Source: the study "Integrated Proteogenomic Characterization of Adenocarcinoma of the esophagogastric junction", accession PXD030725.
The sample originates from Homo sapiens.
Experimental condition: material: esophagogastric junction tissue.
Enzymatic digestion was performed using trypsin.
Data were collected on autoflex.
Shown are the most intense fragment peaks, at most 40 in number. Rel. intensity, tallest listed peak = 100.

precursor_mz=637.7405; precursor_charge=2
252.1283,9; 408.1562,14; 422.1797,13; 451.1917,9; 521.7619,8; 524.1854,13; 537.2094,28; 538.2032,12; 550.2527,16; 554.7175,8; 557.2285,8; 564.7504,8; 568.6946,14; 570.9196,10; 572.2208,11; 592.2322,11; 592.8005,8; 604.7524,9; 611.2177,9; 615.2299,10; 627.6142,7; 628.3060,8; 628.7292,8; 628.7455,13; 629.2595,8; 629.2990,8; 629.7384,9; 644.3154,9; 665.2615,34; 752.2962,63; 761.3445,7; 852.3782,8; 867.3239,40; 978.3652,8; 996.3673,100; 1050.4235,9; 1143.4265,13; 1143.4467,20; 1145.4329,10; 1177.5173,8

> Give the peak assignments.
422.1797 → y3 +SC(cam)R
537.2094 → y4 +D
665.2615 → y5 +Q
752.2962 → y6 +S
867.3239 → y7 +D
996.3673 → y8 +E
1143.4467 → y9 +F
572.2208 → y9²⁺
408.1562 → b3 +MFE
978.3652 → y8-H2O
628.7292 → p-H2O²⁺

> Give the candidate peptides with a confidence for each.
MFEDSQDSC(cam)R
Certainty: near certain
Other candidates: none found

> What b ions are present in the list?
b3.